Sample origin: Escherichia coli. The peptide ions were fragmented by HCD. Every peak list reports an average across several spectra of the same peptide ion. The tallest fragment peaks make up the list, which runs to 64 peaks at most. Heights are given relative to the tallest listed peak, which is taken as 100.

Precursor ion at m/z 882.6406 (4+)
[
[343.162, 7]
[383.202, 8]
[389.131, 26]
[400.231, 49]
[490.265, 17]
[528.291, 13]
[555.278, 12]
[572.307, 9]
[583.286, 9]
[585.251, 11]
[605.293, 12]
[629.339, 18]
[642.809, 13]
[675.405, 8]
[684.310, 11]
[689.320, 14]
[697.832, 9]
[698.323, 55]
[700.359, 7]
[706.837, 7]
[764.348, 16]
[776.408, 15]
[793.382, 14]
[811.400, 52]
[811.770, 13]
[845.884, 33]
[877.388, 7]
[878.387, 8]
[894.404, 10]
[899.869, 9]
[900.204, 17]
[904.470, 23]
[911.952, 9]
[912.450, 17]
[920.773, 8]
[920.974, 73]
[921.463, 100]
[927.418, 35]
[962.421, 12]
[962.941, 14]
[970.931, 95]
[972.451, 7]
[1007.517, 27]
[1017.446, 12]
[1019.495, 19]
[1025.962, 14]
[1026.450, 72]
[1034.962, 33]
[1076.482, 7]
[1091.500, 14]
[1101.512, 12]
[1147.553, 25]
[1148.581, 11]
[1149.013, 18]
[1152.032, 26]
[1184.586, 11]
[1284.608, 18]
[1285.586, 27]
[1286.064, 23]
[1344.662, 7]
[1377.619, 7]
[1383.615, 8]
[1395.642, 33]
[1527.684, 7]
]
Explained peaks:
| m/z | ion |
|---|---|
| 383.202 | y3-NH3 |
| 389.131 | SDAD internal |
| 400.231 | y3 |
| 528.291 | y4 |
| 585.251 | PVSDAD internal |
| 629.339 | y5 |
| 642.809 | y10 2+ |
| 697.832 | y11-H2O 2+ |
| 698.323 | y11-NH3 2+ |
| 706.837 | y11 2+ |
| 764.348 | y12 2+ |
| 776.408 | y6 |
| 845.884 | y13 2+ |
| 878.387 | p-NH3 4+ |
| 904.470 | y7 |
| 927.418 | y14 2+ |
| 962.421 | y15-NH3 2+ |
| 970.931 | y15 2+ |
| 1019.495 | y8 |
| 1025.962 | y16-H2O 2+ |
| 1026.450 | y16-NH3 2+ |
| 1034.962 | y16 2+ |
| 1091.500 | y17 2+ |
| 1147.553 | y9 |
| 1149.013 | y18 2+ |
| 1284.608 | y10 |
| 1383.615 | y23 2+ |
| 1395.642 | y11-NH3 |
| 1527.684 | y12 |
Potential peptides:
- DAATM(+15.99)QQPVSDADIQSYYDQHQDQFTQPQR (firm)
Modified residues: oxidation on M5
Monoisotopic mass: 3526.5332 Da
Protein's organism: Escherichia coli